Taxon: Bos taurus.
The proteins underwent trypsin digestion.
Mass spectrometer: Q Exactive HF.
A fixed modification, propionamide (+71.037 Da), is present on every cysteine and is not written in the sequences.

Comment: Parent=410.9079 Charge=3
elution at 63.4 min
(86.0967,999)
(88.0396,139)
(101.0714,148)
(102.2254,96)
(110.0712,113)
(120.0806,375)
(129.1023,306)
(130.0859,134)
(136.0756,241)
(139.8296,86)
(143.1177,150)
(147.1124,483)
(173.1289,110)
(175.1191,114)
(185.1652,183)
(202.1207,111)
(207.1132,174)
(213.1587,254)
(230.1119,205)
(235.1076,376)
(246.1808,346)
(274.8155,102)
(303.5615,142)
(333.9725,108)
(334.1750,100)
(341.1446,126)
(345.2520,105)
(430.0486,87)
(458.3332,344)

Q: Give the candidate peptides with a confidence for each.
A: YAVPDQVLVVK
How sure: 99%
Also possible: none in contention

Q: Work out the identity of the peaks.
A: y(1) (147.1124), y(2) (246.1808), y(3) (345.2520), y(3) 2+ (173.1289), y(4) (458.3332), b(2) (235.1076), b(3) (334.1750), y(1)-H2O (129.1023), y(1)-NH3 (130.0859), a(2) (207.1132), internal-VL-CO (185.1652), internal-VL (213.1587), internal-PDQ (341.1446), imm L/I (86.0967), imm D (88.0396), imm Q (101.0714), imm Y (136.0756)

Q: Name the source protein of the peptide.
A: Acetyl-coenzyme A synthetase (ACSS1, A4FUC5), residues 609 to 619; number of other genes with the same peptide: 1.

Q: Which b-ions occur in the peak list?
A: b2 and b3.

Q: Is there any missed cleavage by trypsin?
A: None.

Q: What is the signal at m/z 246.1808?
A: Identity of m/z 246.1808: y(2) - the last 2 residues (VK), charge 1+.